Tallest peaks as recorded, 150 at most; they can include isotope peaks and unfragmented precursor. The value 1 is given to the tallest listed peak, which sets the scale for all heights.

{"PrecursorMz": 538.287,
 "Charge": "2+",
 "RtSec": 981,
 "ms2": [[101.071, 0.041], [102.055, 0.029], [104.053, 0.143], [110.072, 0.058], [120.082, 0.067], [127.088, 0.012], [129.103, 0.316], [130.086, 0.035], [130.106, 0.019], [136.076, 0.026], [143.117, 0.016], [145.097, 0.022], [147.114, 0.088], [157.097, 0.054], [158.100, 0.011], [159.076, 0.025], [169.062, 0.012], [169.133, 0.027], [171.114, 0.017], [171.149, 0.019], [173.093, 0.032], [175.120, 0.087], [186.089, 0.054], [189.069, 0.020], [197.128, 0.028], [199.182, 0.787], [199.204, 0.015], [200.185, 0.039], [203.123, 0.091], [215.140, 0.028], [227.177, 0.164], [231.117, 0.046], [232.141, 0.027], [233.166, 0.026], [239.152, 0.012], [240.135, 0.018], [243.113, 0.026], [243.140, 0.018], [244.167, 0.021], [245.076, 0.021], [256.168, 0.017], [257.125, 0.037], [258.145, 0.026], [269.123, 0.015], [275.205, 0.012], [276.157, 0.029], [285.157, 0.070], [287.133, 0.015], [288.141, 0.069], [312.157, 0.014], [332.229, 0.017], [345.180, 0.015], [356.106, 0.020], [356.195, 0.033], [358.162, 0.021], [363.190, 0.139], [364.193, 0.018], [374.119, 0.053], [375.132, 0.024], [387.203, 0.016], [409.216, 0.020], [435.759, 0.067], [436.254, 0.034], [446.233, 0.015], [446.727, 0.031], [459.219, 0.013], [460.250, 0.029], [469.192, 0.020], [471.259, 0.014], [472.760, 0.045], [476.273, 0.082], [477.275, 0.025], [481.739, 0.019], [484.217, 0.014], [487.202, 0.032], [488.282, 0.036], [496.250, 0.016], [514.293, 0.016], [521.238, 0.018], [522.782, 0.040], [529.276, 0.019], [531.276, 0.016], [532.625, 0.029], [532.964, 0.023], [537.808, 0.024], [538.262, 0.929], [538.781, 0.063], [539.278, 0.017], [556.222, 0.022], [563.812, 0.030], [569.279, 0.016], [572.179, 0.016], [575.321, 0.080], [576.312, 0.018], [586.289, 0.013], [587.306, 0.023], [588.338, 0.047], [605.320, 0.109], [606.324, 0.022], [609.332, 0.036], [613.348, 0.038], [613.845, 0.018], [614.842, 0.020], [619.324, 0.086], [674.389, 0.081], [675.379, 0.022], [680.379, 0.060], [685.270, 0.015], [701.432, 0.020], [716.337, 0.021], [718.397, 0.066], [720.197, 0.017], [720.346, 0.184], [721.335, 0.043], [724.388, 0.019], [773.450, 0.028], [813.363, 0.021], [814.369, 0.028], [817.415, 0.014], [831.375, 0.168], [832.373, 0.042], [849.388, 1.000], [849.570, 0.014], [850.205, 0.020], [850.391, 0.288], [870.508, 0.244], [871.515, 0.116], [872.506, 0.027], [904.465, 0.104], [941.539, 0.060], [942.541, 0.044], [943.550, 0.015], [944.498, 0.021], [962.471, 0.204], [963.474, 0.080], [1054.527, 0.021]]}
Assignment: LIEDELSEK
Probability correct: 90%
Competing matches: none found
Calculated monoisotopic mass: 1074.5445 Da | Matched intensity: 47% | Protein: ATP-dependent Clp protease ATP-binding subunit signature (DEACI_0692, A0A8S0VVS2) | Protein positions: 781-789 | Protein's organism: Acididesulfobacillus acetoxydans | Precursor neutral mass: 1074.559 Da | Residues whose order the peaks leave open: none
Annotated peaks: 102.055 = immonium E; 129.103 = y1-H2O+; 130.086 = y1-NH3+; 130.106 = y1-H2O+ isotope; 147.114 = y1+; 199.182 = a2+; 200.185 = a2+ isotope; 227.177 = b2+; 245.076 = internal ED; 258.145 = y2-H2O+; 276.157 = y2+; 345.180 = y3-H2O+; 358.162 = internal IED; 363.190 = y3+; 364.193 = y3+ isotope; 374.119 = internal EDE; 476.273 = y4+; 477.275 = y4+ isotope; 481.739 = y8++; 487.202 = internal IEDE; 529.276 = prec-H2O++; 587.306 = y5-H2O+; 605.320 = y5+; 606.324 = y5+ isotope; 720.346 = y6+; 831.375 = y7-H2O+; 832.373 = y7-H2O+ isotope; 849.388 = y7+; 850.391 = y7+ isotope; 962.471 = y8+; 963.474 = y8+ isotope
Probable co-eluting peptide: GVMVVGQAPVVGADGKK (3+, m/z 537.97): 157.097 = b2+; 288.141 = b3+; 332.229 = y3+; 575.321 = y6+; 674.389 = y7+; 870.508 = y9+

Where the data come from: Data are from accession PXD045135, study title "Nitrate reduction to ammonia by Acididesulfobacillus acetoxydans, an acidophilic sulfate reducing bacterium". The sample analysed here came from Acididesulfobacillus acetoxydans. Proteins were cut into peptides with trypsin. MS instrument: Orbitrap Exploris 480 | fragmentation: HCD.